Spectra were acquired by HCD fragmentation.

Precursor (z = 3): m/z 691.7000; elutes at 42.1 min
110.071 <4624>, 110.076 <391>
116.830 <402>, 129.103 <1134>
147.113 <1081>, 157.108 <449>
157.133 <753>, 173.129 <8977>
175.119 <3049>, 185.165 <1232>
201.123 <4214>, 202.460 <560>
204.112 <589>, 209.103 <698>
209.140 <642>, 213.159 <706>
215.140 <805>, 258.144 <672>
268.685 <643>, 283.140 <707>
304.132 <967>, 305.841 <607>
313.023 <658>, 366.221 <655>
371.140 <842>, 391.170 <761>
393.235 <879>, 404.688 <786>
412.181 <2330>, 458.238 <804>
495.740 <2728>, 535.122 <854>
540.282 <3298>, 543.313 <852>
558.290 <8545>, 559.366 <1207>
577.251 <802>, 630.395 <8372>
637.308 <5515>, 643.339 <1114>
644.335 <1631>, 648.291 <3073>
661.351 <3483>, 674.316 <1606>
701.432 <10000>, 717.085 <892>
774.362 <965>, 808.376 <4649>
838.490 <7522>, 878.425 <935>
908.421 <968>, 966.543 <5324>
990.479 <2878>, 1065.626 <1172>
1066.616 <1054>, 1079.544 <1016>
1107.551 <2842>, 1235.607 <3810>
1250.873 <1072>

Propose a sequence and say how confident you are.
RHVEDGNVTVQHAALSALR
How sure: 90%

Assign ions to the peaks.
ion	m/z
y1	175.119
y5	559.366
y6	630.395
y7	701.432
y8	838.490
y9	966.543
y10	1065.626
b3	393.235
b5	637.308
b7	808.376
b7^2+	404.688
b10	1107.551
b11	1235.607
y1-18	157.108
b9-18	990.479
b9-18^2+	495.740
int(VT-28)	173.129
int(VT)	201.123
int(HA)	209.103
imm. H	110.071